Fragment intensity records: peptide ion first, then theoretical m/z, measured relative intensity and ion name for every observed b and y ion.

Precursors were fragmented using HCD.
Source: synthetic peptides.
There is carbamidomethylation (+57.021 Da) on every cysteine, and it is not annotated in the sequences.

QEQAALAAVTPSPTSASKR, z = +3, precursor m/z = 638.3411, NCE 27
mass_to_charge = 175.119, intensity = 4.8, annotation = y1
mass_to_charge = 258.108, intensity = 16.4, annotation = b2
mass_to_charge = 325.185, intensity = 2.7, annotation = y6(2+)
mass_to_charge = 373.711, intensity = 25.9, annotation = y7(2+)
mass_to_charge = 386.167, intensity = 6.7, annotation = b3
mass_to_charge = 417.227, intensity = 7.7, annotation = y8(2+)
mass_to_charge = 465.754, intensity = 90.1, annotation = y9(2+)
mass_to_charge = 516.278, intensity = 52.6, annotation = y10(2+)
mass_to_charge = 528.241, intensity = 3.5, annotation = b5
mass_to_charge = 565.812, intensity = 10.8, annotation = y11(2+)
mass_to_charge = 601.330, intensity = 26.8, annotation = y12(2+)
mass_to_charge = 636.849, intensity = 43.3, annotation = y13(2+)
mass_to_charge = 641.325, intensity = 7.6, annotation = b6
mass_to_charge = 693.391, intensity = 35.0, annotation = y14(2+)
mass_to_charge = 712.362, intensity = 12.9, annotation = b7
mass_to_charge = 728.910, intensity = 21.2, annotation = y15(2+)
mass_to_charge = 746.416, intensity = 24.9, annotation = y7
mass_to_charge = 764.428, intensity = 17.9, annotation = y16(2+)
mass_to_charge = 783.400, intensity = 23.3, annotation = b8
mass_to_charge = 828.457, intensity = 17.6, annotation = y17(2+)
mass_to_charge = 833.448, intensity = 9.3, annotation = y8
mass_to_charge = 882.468, intensity = 6.8, annotation = b9
mass_to_charge = 892.979, intensity = 2.3, annotation = y18(2+)
mass_to_charge = 930.500, intensity = 100.0, annotation = y9
mass_to_charge = 983.516, intensity = 3.9, annotation = b10
mass_to_charge = 1031.548, intensity = 22.8, annotation = y10
mass_to_charge = 1130.616, intensity = 3.3, annotation = y11

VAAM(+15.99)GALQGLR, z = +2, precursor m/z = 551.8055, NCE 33
mass_to_charge = 171.113, intensity = 40.8, annotation = b2
mass_to_charge = 175.119, intensity = 9.9, annotation = y1
mass_to_charge = 242.150, intensity = 25.5, annotation = b3
mass_to_charge = 288.203, intensity = 2.1, annotation = y2
mass_to_charge = 293.687, intensity = 0.9, annotation = y5(2+)
mass_to_charge = 329.206, intensity = 0.3, annotation = y6(2+)
mass_to_charge = 345.224, intensity = 20.9, annotation = y3
mass_to_charge = 357.716, intensity = 0.2, annotation = y7(2+)
mass_to_charge = 389.185, intensity = 7.1, annotation = b4
mass_to_charge = 431.234, intensity = 20.1, annotation = y8(2+)
mass_to_charge = 446.207, intensity = 1.2, annotation = b5
mass_to_charge = 466.753, intensity = 16.3, annotation = y9(2+)
mass_to_charge = 473.283, intensity = 21.5, annotation = y4
mass_to_charge = 502.271, intensity = 5.4, annotation = y10(2+)
mass_to_charge = 517.244, intensity = 3.0, annotation = b6
mass_to_charge = 586.367, intensity = 29.3, annotation = y5
mass_to_charge = 630.328, intensity = 0.8, annotation = b7
mass_to_charge = 657.404, intensity = 14.0, annotation = y6
mass_to_charge = 714.426, intensity = 100.0, annotation = y7
mass_to_charge = 758.387, intensity = 0.7, annotation = b8
mass_to_charge = 815.408, intensity = 0.4, annotation = b9
mass_to_charge = 861.461, intensity = 19.7, annotation = y8
mass_to_charge = 932.498, intensity = 18.2, annotation = y9
mass_to_charge = 1003.535, intensity = 6.5, annotation = y10

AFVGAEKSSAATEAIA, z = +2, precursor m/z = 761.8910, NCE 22
mass_to_charge = 203.139, intensity = 4.7, annotation = y2
mass_to_charge = 219.113, intensity = 4.3, annotation = b2
mass_to_charge = 274.176, intensity = 4.5, annotation = y3
mass_to_charge = 318.181, intensity = 3.9, annotation = b3
mass_to_charge = 375.203, intensity = 1.0, annotation = b4
mass_to_charge = 446.240, intensity = 3.1, annotation = b5
mass_to_charge = 560.785, intensity = 1.7, annotation = b12(2+)
mass_to_charge = 575.304, intensity = 5.5, annotation = y6
mass_to_charge = 625.307, intensity = 100.0, annotation = b13(2+)
mass_to_charge = 660.825, intensity = 30.3, annotation = b14(2+)
mass_to_charge = 717.367, intensity = 28.4, annotation = b15(2+)
mass_to_charge = 877.441, intensity = 1.2, annotation = b9
mass_to_charge = 948.479, intensity = 3.2, annotation = b10
mass_to_charge = 1019.516, intensity = 2.3, annotation = b11
mass_to_charge = 1077.542, intensity = 1.2, annotation = y11
mass_to_charge = 1120.563, intensity = 1.2, annotation = b12
mass_to_charge = 1205.601, intensity = 1.1, annotation = y13
mass_to_charge = 1249.606, intensity = 22.0, annotation = b13
mass_to_charge = 1320.643, intensity = 6.3, annotation = b14